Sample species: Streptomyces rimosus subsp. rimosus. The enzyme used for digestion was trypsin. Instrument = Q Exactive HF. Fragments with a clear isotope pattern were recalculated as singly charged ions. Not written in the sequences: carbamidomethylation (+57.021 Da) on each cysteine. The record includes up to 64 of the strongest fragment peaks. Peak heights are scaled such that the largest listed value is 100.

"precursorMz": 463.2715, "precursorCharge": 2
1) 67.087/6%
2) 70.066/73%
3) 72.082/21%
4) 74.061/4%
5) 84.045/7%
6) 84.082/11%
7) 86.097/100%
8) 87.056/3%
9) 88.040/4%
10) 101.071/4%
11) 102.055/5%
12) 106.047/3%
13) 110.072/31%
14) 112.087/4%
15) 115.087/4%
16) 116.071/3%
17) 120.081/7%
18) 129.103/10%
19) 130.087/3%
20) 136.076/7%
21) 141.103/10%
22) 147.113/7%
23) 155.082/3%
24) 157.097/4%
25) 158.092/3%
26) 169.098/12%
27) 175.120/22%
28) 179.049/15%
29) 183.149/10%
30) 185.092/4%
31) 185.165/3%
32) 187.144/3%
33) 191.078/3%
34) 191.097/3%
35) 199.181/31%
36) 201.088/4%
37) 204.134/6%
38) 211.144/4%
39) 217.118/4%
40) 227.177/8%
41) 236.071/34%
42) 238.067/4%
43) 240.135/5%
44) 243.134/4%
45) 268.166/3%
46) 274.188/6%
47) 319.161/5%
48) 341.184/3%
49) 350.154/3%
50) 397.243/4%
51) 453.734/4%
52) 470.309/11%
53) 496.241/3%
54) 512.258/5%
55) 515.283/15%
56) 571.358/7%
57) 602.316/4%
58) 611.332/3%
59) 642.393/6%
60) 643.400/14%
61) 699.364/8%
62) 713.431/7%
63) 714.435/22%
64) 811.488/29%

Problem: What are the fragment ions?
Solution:
ion	m/z
immonium P	70.066
immonium V	72.082
immonium K-NH3	84.082
immonium L/I	86.097
immonium D	88.040
y1-H2O	129.103
y1-NH3	130.087
y1	147.113
internal-PS-CO	157.097
internal-LP-CO	183.149
internal-PS	185.092
a2	199.181
y2	204.134
internal-LP	211.144
b2	227.177
y3	319.161
y7-H2O²⁺	341.184
internal-PSPVD	496.241
y5	515.283
y6	602.316
y7	699.364

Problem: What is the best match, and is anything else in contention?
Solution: ILPSPVDGK
Certainty: secure, 99%

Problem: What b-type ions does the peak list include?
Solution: b2.

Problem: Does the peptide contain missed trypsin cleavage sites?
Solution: No.

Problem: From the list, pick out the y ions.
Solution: y1, y2, y3, y5, y6 and y7.